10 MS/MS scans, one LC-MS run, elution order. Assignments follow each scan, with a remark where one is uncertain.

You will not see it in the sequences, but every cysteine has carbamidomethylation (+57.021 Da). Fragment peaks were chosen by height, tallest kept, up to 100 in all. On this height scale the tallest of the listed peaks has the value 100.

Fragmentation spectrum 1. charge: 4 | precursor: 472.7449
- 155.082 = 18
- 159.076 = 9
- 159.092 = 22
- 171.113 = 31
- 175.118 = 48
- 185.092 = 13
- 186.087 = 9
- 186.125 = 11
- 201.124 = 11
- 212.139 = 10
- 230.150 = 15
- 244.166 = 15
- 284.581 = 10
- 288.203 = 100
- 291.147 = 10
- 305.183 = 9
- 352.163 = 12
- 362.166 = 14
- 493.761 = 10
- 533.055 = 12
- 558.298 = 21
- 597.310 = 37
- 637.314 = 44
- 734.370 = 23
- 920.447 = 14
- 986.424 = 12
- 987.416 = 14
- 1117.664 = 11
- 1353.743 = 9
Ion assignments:
159.08	internal GT
159.09	immonium W
171.11	b2
175.12	y1
186.09	internal GQ
212.14	internal TK-H2O
230.15	internal TK
288.20	y2
597.31	y5
637.31	y11^2+
734.37	y6
920.45	y7
Putative peptide: VAGGTTKPAGQWHHGDLR 0.90
Mods: none
Theoretical neutral mass: 1886.9500 Da
Error: +0.3 ppm
Backbone bonds with an ion: 7 of 17
Species: Cupriavidus metallidurans

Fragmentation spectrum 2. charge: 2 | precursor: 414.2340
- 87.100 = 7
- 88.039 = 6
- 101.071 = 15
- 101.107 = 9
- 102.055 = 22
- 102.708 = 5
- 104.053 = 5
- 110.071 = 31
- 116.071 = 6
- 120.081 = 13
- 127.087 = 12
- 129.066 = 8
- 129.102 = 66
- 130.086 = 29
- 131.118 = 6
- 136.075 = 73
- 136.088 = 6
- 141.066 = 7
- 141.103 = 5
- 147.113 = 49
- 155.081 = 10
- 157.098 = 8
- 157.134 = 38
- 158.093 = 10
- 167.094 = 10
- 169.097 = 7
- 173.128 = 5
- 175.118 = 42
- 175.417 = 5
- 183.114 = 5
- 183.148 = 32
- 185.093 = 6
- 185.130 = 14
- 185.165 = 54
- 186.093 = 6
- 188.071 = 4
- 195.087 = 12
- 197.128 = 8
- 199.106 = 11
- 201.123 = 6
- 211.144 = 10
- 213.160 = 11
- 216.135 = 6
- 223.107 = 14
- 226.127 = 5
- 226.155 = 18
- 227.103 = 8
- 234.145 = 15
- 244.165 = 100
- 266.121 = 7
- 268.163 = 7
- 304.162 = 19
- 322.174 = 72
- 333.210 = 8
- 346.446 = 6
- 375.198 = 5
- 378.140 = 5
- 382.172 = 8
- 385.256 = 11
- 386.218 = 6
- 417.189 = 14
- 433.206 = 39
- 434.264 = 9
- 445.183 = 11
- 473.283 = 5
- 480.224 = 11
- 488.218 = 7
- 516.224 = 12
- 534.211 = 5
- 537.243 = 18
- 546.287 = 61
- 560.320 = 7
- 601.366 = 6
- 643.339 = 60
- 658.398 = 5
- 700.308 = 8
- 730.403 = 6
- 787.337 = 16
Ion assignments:
102.06	immonium E
157.13	a2
158.09	y1-NH3
175.12	y1
185.13	b2
304.16	y2
322.17	y5^2+
433.21	y3
546.29	y4
643.34	y5
Putative peptide: LAPLEER 0.85
Mods: none
Theoretical neutral mass: 826.4549 Da
Error: -1.7 ppm
Backbone bonds with an ion: 5 of 6
Species: Cupriavidus metallidurans

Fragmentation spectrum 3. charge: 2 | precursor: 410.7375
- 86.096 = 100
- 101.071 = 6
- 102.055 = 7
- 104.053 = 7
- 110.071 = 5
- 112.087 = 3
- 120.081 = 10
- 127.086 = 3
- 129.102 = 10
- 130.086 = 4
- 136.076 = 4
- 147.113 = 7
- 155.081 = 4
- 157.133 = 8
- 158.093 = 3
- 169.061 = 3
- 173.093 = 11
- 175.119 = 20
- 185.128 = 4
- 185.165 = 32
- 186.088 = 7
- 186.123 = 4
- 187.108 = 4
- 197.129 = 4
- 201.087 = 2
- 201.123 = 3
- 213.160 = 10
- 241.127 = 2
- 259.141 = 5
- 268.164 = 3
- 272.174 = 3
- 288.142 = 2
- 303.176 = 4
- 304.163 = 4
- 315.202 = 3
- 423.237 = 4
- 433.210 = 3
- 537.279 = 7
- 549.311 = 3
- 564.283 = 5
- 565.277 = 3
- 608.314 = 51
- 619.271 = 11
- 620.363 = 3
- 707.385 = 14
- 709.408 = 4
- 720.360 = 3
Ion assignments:
86.10	immonium L/I
112.09	immonium R-NH3
120.08	immonium F
158.09	y1-NH3
175.12	y1
185.17	a2
186.09	internal AN
213.16	b2
259.14	y2-NH3
423.24	y3
537.28	y4
608.31	y5
707.39	y6
Putative peptide: IVANFTR 0.85
Mods: none
Theoretical neutral mass: 819.4603 Da
Error: +0.2 ppm
Backbone bonds with an ion: 5 of 6
Species: Cupriavidus metallidurans

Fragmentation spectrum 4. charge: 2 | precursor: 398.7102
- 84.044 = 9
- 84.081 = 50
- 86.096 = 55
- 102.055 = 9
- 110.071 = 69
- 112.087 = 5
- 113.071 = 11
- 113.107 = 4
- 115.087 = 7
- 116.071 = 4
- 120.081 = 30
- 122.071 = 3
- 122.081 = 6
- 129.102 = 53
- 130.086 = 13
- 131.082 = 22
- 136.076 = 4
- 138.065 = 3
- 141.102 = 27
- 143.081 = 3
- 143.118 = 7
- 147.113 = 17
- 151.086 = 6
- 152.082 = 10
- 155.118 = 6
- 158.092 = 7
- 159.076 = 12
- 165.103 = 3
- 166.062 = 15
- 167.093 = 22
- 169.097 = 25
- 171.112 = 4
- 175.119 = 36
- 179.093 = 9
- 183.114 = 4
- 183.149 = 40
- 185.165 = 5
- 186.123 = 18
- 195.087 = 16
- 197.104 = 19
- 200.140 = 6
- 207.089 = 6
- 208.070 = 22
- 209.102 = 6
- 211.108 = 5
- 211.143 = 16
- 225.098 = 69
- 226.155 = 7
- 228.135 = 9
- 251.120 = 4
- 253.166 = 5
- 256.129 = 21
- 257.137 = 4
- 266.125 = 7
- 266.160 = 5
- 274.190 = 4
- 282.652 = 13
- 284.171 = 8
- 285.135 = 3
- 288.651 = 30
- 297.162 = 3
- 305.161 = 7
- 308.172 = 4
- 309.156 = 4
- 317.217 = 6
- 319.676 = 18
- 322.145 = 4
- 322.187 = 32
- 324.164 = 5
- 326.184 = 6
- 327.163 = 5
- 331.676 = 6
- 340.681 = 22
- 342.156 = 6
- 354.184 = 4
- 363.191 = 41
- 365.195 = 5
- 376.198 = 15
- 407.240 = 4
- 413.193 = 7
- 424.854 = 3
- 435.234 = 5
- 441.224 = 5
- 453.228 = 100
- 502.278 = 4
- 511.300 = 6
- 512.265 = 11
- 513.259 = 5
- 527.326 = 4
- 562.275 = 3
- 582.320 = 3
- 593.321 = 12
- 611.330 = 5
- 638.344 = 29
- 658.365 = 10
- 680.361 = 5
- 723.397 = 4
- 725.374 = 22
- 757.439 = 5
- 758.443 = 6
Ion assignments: -
Putative peptide: none found

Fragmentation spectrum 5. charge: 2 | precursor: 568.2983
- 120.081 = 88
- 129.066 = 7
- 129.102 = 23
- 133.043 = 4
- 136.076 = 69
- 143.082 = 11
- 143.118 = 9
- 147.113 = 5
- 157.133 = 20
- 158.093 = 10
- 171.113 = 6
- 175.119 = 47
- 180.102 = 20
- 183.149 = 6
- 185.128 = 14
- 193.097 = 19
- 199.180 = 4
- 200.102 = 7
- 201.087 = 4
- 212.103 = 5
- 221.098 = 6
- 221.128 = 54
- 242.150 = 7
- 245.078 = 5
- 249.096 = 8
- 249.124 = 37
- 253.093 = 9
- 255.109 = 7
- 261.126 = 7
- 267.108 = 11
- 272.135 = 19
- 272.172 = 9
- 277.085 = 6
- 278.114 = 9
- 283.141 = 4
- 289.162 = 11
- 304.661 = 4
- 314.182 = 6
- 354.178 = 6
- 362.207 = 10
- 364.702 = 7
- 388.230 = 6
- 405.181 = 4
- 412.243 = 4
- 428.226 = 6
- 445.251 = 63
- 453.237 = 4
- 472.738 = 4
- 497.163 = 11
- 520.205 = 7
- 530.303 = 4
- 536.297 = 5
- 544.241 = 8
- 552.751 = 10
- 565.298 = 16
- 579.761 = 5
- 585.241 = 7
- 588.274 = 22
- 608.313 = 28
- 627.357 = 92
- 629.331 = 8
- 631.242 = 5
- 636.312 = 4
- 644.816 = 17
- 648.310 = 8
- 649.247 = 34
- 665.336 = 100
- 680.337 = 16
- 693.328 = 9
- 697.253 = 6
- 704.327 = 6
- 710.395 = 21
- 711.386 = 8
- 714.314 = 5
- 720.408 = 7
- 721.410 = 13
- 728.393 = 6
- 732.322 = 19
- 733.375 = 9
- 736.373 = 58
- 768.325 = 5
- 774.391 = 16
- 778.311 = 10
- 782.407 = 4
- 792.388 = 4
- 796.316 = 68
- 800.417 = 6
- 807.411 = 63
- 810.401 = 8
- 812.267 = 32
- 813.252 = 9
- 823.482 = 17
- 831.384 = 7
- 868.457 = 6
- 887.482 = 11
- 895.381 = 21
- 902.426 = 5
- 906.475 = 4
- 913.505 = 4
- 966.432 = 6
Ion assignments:
120.08	immonium F
158.09	y1-NH3
175.12	y1
221.13	a2
249.12	b2
283.14	internal PGQ
314.18	y6^2+
354.18	internal PGQA
362.21	b3
530.30	y5
536.30	parent-CH4SO^2+
627.36	y6
710.40	y7-CH4SO
774.39	y7
823.48	y8-CH4SO
887.48	y8
Putative peptide: TFIM[Oxidation]PGQAVR 0.40

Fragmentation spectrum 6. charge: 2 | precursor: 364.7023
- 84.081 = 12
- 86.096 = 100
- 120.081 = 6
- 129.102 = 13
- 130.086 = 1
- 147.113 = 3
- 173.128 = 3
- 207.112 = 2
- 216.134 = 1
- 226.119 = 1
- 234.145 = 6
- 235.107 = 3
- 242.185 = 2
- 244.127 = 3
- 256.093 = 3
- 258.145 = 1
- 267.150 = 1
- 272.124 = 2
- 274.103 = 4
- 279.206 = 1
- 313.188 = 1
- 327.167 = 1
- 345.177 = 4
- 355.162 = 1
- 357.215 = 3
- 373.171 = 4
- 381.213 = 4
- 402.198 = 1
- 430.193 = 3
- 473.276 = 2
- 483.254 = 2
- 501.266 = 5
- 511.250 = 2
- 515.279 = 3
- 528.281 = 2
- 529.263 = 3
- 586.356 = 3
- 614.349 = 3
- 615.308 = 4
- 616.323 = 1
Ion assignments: -
Putative peptide: unknown

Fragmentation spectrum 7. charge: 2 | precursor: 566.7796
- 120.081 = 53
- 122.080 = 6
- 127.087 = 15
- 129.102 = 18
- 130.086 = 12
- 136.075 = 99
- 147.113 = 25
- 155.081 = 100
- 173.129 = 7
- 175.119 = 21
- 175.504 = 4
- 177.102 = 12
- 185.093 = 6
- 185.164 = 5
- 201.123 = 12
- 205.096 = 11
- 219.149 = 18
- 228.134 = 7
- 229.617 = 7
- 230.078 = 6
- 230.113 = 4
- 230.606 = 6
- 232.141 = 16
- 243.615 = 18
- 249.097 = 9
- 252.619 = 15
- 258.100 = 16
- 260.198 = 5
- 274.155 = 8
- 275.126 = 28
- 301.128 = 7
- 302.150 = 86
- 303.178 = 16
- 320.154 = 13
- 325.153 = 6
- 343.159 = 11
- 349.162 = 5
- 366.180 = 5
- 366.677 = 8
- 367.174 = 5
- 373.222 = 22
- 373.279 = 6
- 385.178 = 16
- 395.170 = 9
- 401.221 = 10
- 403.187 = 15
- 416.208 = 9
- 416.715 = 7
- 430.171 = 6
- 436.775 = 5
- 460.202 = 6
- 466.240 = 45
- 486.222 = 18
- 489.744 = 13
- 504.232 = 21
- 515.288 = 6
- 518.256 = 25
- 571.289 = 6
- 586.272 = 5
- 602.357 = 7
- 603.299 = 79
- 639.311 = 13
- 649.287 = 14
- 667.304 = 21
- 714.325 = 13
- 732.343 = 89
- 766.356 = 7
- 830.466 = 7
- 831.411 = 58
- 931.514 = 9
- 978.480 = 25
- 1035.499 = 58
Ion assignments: -
Putative peptide: no reliable match

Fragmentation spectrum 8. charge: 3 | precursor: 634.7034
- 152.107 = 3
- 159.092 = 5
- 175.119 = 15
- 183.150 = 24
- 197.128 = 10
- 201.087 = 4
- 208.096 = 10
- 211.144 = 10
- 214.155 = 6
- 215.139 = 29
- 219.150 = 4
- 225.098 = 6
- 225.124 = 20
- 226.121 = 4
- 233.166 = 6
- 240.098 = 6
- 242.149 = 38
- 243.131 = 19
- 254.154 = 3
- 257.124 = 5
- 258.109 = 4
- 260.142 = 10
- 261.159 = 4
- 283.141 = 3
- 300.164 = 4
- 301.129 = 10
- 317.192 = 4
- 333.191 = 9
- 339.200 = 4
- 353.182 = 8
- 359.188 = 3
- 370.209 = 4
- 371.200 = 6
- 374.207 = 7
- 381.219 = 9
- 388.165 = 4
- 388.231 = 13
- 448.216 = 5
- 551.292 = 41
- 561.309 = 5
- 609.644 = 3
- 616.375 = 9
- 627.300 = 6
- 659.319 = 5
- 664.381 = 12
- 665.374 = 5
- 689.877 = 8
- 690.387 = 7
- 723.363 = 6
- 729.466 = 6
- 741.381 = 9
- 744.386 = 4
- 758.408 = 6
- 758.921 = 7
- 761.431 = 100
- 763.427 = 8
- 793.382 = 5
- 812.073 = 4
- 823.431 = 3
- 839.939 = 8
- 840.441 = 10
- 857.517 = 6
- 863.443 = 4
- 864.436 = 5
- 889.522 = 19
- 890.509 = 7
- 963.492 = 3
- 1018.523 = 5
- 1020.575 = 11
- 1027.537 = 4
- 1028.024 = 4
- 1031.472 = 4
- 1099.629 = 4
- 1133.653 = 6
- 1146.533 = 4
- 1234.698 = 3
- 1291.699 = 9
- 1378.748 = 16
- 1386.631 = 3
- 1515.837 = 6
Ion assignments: -
Putative peptide: no confident match
Some peaks fit a peptide that may have been co-isolated: LQLQQFVYHSGTLMKPIYAAAR (4+, m/z 634.59): y1 175.12, b2 242.15, y3 317.19, y4 388.23, y5 551.29, y6 664.38, y7 761.43, y8 889.52, y10 1133.65, y11 1234.70, y13 1378.75

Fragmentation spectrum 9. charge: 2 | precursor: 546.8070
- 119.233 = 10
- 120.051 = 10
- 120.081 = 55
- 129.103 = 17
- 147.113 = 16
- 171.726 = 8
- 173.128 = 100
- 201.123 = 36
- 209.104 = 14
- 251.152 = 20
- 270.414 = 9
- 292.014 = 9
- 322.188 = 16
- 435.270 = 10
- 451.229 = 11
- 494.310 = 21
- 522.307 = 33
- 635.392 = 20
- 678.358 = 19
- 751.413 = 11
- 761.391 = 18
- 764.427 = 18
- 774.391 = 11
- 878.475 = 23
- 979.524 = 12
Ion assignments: -
Putative peptide: unidentified

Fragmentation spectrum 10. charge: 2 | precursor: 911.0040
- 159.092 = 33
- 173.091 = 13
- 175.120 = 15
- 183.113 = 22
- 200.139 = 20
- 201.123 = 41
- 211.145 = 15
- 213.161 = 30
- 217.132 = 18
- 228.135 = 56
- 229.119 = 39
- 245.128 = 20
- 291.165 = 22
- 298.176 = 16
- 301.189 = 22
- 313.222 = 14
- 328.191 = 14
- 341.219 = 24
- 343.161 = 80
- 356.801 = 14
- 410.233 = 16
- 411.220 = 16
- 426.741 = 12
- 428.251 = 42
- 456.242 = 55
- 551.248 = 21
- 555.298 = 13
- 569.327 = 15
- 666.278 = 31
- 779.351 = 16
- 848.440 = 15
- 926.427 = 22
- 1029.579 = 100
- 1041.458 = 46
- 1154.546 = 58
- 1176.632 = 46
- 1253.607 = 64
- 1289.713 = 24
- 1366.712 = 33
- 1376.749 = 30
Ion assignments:
175.12	y1
217.13	a2
245.13	b2
298.18	internal PSL
1029.58	y9
1176.63	y10
1289.71	y11
1376.75	y12
Putative peptide: FPSLSIFPASELLMLR 0.85
Mods: none
Theoretical neutral mass: 1819.9906 Da
Error: +1.5 ppm
Backbone bonds with an ion: 6 of 15
Species: Cupriavidus metallidurans
Probable second peptide in the scan: DLGGLIVIDFIDMESGK (2+, m/z 911.47): b2 229.12, y3 291.17, b4 343.16, b5 456.24, y5 551.25, b6 569.33, y6 666.28, y7 779.35, y8 926.43, y11 1253.61

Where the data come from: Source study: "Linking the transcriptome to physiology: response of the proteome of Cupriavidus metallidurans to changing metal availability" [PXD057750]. This one is from Cupriavidus metallidurans CH34. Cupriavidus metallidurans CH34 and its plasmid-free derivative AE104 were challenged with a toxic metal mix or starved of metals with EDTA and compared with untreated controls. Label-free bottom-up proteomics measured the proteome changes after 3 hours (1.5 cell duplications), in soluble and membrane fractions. Digestion enzyme: trypsin. Run on Orbitrap Exploris 480, fragmented with HCD.